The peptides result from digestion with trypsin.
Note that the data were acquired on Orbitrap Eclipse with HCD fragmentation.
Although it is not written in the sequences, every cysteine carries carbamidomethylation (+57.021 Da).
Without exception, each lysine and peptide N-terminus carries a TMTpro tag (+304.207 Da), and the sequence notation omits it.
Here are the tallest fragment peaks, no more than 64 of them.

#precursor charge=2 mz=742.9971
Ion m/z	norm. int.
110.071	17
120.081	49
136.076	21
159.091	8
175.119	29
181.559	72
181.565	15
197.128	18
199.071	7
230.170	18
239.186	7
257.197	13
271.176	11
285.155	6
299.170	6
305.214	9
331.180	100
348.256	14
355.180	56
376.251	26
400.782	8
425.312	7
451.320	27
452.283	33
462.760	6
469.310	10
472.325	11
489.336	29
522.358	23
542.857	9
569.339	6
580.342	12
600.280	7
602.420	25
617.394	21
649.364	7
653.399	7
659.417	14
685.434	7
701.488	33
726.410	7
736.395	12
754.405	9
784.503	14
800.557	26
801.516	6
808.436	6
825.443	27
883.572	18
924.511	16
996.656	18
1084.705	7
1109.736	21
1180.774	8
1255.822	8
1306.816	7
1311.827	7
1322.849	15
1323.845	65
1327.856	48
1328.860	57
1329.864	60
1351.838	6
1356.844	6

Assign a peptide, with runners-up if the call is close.
1. ALLVVVNALLR (prob. 0.99)

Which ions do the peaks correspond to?
y1 175.12, y2-NH3 271.18, int(VNA) 285.16, int(NAL) 299.17, intact tag 305.21, a1 348.26, b1 376.25, int(LLVV) 425.31, y4 472.33, b2 489.34, y5-NH3 569.34, b3 602.42, y6 685.43, b4 701.49, y7 784.50, b5 800.56, y8 883.57, y9 996.66, b8 1084.71, y10 1109.74

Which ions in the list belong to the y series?
y1, y4, y6, y7, y8, y9 and y10.

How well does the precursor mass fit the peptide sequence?
Calc. m/z 742.9960, error +1.5 ppm.